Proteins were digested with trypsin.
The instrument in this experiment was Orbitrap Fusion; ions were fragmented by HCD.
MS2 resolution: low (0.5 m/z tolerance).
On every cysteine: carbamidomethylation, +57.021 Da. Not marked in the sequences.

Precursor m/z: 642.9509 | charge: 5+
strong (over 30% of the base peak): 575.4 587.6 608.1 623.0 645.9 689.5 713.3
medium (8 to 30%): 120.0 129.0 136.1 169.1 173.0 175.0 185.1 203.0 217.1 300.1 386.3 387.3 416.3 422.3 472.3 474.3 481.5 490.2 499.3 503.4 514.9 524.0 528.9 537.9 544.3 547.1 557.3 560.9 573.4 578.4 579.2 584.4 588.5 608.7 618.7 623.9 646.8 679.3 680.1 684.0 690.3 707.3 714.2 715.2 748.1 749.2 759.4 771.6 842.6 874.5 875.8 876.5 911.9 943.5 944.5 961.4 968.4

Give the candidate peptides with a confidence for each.
GRFITPSDSLAMLAANAHLAPAYAGGLKGIAR 0.99

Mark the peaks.
F immonium	120.0
Y immonium	136.1
y1	175.0
y4	416.3
b4	474.3
b9 2+	481.5
b10 2+	537.9
y5	544.3
b5-H2O	557.3
b11 2+	573.4
b5	575.4
y12 2+	587.6
y19 3+	608.1
y13 2+	623.0
y20 3+	645.9
y21 3+	689.5
y22 3+	713.3
y15 2+	748.1
b7	759.4
y8	771.6
y9	842.6
b8	874.5
y19 2+	911.9
b9-H2O	943.5
b9-H2O 13C	944.5
b9	961.4
y20 2+	968.4

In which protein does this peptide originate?
phosphoglucomutase (alpha-D-glucose-1,6-bisphosphate-dependent) (SB4_17560, A0A147IK10, Sphingomonas sanguinis), residues 289 to 320 (other genes whose proteins hold it: 3).